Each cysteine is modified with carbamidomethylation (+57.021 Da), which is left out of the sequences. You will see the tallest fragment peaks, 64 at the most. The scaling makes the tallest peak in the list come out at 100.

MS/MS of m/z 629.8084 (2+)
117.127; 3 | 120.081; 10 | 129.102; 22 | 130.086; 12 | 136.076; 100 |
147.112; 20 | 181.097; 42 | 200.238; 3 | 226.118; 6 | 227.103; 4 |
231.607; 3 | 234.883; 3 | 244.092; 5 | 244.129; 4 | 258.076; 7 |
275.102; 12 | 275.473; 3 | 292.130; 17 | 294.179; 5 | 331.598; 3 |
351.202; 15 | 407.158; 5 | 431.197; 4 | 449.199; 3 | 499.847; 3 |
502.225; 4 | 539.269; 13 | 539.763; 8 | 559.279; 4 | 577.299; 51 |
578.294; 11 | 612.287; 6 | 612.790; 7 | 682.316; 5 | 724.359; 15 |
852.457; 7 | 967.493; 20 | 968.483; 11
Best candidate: YQDKFPEGFK [99%]
Monoisotopic mass: 1257.6030 Da; Precursor mass error: -0.6 ppm; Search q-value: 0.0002; Protein match: Complement factor H-like (LOC106598656, A0ABM3EHC4); Organism: Salmo salar; Precursor neutral mass: 1257.602 Da; Order not fixed by the main ion series: Y1-Q2, P6-E7
Assigned peaks:
  120.081 F immonium
  129.102 y1-H2O
  130.086 y1-NH3
  136.076 Y immonium
  147.112 y1
  227.103 internal-PE
  244.092 internal-QD
  244.129 internal-DK
  275.102 b2-NH3
  292.130 b2
  294.179 y2
  351.202 y3
  407.158 b3
  539.269 y9-H2O²⁺
  539.763 y9-NH3²⁺
  559.279 y5-H2O
  577.299 y5
  682.316 b5
  724.359 y6
  852.457 y7
  967.493 y8

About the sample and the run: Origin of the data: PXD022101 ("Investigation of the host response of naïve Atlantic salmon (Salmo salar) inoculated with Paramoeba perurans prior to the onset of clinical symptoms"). The sample analysed here came from Salmo salar. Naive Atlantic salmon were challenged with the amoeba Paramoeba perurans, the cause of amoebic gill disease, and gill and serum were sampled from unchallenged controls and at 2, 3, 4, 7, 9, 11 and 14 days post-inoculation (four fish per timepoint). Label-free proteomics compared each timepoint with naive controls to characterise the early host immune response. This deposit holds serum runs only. The digesting enzyme was trypsin. Tandem mass spectra were obtained on Q Exactive by means of HCD fragmentation.